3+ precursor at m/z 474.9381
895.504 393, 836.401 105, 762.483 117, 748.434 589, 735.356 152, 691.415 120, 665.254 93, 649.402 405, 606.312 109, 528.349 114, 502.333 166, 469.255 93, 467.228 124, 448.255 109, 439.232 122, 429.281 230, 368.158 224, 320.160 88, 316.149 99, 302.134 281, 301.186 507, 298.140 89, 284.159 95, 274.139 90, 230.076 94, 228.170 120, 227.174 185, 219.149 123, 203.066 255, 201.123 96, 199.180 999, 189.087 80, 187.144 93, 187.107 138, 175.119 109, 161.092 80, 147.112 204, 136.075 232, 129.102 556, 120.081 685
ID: LLSDVFGYVKPGK (99%)
Molecular formula: C68H107N15O18
Cleavages seen: 8 of 12
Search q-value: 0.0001
Protein: ATP-dependent permease PDR12 (PDR12, Q02785)
Protein positions: 860-872
Order not fixed by the main ion series: S3-V5, P11-G12
What each peak is: 120.081: immonium F; 129.102: y1-18; 136.075: immonium Y; 147.112: y1; 187.107: y2-17; 199.180: a2; 201.123: internal LS; 203.066: internal SD; 227.174: b2; 228.170: internal VK; 284.159: y3-17; 298.140: internal LSD-18; 301.186: y3; 302.134: internal SDV; 316.149: internal LSD; 320.160: internal GYV; 368.158: internal FGY; 429.281: y4; 448.255: y8^2; 467.228: internal VFGY; 528.349: y5; 691.415: y6; 748.434: y7; 895.504: y8

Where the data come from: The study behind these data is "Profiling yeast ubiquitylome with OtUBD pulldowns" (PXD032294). The sample comes from Saccharomyces cerevisiae. The proteins underwent trypsin digestion. Instrument: Q Exactive.